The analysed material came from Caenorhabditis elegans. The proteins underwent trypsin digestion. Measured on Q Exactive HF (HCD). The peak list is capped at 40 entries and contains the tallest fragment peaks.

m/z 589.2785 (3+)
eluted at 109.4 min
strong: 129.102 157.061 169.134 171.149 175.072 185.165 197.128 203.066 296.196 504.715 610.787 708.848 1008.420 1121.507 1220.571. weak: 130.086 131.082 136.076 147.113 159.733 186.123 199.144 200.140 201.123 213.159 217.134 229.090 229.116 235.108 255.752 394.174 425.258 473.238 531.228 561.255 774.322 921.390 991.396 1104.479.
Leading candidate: SDFPVVLSFENHC(cam)SK
Confidence: confident
Next best: nothing close
Modified residues: carbamidomethylation on C13
Chemical formula: C78H116N20O25S
Calculated monoisotopic mass: 1764.8141 Da
Share of listed intensity explained: 85%
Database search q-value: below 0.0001
Protein: 1-phosphatidylinositol 4,5-bisphosphate phosphodiesterase beta egl-8 (egl-8, G5EBH0)
Protein positions: 428-442
Species: Caenorhabditis elegans
Marked peaks:
PV internal 197.13
PV-28 internal 169.13
PVV internal 296.20
b2 203.07
y8 1008.42
y9 1121.51
y10(2+) 610.79
a2 175.07
VL-28 internal 185.17
y1-18 129.10
y10 1220.57
y12(2+) 708.85
y8(2+) 504.72
VV-28 internal 171.15
y7 921.39
y1 147.11
y9(2+) 561.26
VV internal 199.14
LS internal 201.12
y1-17 130.09
y6 774.32
y4 531.23
y8-17 991.40
VL internal 213.16
y9-17 1104.48
SF internal 235.11
y3 394.17